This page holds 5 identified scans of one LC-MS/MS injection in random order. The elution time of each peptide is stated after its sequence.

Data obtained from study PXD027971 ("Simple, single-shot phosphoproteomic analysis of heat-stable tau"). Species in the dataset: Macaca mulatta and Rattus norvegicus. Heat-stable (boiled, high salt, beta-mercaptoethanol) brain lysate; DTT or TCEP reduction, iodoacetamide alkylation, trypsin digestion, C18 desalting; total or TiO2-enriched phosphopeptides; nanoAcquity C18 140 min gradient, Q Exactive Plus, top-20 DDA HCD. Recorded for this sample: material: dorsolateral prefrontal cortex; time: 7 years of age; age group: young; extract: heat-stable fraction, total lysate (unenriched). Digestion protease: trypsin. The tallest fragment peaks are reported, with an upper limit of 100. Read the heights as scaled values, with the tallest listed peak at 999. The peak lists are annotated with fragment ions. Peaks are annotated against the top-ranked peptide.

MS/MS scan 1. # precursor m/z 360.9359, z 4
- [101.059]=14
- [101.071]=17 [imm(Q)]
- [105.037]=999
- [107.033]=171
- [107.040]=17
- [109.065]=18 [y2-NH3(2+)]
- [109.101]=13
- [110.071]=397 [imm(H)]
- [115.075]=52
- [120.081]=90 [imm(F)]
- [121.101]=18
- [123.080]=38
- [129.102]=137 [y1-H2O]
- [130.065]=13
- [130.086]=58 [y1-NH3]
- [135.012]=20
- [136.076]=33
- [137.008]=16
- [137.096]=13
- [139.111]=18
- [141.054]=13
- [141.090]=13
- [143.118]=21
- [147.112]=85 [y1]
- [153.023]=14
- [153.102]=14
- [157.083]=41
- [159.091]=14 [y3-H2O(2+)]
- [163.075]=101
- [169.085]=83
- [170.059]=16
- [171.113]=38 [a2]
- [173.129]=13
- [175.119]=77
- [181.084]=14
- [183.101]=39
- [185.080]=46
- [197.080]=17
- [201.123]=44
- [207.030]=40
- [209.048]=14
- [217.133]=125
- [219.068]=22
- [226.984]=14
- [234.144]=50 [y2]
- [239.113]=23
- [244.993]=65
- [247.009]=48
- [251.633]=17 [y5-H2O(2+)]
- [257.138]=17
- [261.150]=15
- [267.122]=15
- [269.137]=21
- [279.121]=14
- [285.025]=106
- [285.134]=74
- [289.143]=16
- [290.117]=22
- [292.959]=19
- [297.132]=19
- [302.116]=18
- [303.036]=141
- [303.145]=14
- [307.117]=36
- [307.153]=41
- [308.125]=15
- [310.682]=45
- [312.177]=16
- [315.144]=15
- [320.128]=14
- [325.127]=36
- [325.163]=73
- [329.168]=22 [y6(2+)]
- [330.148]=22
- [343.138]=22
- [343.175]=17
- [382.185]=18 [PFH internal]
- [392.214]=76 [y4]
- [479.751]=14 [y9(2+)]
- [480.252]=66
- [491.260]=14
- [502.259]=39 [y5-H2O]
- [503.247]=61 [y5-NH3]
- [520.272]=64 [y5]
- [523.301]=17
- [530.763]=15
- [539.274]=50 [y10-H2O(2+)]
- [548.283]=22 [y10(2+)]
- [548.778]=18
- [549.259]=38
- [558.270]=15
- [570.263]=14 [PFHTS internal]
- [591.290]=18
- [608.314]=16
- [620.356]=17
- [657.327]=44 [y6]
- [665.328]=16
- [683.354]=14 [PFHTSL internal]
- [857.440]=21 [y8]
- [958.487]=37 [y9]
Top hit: TPFHTSLHQGTSK
Estimated probability: 0.99
RT: 57.8 min

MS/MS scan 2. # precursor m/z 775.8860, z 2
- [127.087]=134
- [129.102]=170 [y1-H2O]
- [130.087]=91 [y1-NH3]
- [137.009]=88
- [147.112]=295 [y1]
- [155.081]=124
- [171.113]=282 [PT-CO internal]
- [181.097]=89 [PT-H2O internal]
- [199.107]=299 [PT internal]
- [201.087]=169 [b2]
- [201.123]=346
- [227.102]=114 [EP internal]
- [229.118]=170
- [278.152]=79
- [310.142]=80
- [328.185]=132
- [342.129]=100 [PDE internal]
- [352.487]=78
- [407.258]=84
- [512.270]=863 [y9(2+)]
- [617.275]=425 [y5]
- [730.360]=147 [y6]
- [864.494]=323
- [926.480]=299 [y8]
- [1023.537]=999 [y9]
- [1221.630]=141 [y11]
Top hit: EAEPTPPVLPDEEK
Estimated probability: 0.99
RT: 75.9 min

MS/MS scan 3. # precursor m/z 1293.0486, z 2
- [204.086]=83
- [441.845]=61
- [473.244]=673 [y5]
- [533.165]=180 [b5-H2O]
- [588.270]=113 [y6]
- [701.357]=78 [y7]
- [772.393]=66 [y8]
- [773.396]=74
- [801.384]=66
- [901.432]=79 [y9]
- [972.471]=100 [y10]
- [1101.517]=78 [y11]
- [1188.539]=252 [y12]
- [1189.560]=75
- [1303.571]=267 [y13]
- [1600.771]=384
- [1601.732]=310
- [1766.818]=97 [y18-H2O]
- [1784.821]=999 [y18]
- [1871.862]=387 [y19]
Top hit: SSC(cam)SEYSPSPSLDSEAEALDGGPSR
Estimated probability: 0.99
RT: 100.7 min

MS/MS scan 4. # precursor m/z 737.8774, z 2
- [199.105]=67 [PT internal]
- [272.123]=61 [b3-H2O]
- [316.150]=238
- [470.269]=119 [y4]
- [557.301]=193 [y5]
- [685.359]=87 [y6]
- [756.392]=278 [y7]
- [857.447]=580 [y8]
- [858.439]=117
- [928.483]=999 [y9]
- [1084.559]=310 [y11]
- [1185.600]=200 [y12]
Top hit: TSTTGVATAQSPTPR
Estimated probability: 0.99
RT: 38.7 min

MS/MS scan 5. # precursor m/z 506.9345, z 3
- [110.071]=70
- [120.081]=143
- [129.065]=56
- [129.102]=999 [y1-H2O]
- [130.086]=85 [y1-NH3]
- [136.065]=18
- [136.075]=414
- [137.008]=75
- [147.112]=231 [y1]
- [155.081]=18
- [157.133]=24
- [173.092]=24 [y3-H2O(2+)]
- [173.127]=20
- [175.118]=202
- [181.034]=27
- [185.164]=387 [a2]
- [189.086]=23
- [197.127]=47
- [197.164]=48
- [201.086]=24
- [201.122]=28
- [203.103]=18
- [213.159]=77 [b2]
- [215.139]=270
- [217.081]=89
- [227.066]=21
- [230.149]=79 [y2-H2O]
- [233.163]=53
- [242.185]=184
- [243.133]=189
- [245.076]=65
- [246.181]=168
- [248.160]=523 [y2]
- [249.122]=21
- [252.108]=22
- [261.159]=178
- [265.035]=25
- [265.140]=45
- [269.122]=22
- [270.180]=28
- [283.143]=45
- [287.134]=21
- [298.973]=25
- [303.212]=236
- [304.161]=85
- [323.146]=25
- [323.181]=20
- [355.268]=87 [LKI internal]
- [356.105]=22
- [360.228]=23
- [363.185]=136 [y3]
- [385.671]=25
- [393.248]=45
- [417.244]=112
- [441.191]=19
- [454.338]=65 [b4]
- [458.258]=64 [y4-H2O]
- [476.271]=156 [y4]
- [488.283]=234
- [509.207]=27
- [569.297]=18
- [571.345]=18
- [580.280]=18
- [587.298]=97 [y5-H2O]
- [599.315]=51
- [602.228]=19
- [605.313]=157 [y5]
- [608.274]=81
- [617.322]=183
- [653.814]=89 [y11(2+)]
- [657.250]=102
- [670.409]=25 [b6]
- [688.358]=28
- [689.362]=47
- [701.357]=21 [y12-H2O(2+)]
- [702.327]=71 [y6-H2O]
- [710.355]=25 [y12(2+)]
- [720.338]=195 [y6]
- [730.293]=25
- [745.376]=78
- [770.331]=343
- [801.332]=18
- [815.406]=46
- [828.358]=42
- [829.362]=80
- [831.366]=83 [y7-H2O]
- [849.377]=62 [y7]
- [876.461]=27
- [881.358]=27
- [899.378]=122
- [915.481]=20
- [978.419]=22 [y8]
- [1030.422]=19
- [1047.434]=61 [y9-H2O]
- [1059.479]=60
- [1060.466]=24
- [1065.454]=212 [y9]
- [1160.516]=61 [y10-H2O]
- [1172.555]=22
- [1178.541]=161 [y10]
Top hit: VLKISEEDELDTK
Estimated probability: 0.99
RT: 73.5 min